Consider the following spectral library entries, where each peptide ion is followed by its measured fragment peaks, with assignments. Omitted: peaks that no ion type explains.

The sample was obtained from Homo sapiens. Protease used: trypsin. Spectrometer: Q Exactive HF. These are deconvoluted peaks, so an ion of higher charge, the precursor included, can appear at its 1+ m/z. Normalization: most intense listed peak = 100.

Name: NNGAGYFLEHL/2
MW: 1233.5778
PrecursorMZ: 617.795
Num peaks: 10
212.066 36 b2-NH3+
229.093 45 b2+
269.088 27 b3-NH3+
269.160 100 y2+
368.161 21 internal GYF
380.193 29 y3-H2O+
398.201 29 y3+
658.350 28 y5+
821.423 60 y6+
1006.501 21 y9+
Reliability: very strong

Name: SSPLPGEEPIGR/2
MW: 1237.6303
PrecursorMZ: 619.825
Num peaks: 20
147.077 2 a2+
155.082 2 internal PG
175.119 5 y1+
183.149 16 internal PL-CO
185.092 2 internal SP
211.144 7 internal PL
254.113 15 b3-H2O+
272.124 5 b3+
284.124 2 internal PGE
413.166 3 internal PGEE
425.249 1 y4-NH3+
442.277 11 y4+
571.319 7 y5+
700.361 2 y6+
757.381 10 y7+
837.405 1 y8-NH3+
854.435 100 y8+
967.513 2 y9+
989.495 2 b10-H2O+
1064.566 4 y10+
Reliability: very strong

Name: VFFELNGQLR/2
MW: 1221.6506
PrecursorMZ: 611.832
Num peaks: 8
175.119 64 y1+
219.149 100 a2+
247.143 47 b2+
473.283 28 y4+
587.324 49 y5+
700.406 69 y6+
829.445 81 y7+
976.524 98 y8+
Reliability: very strong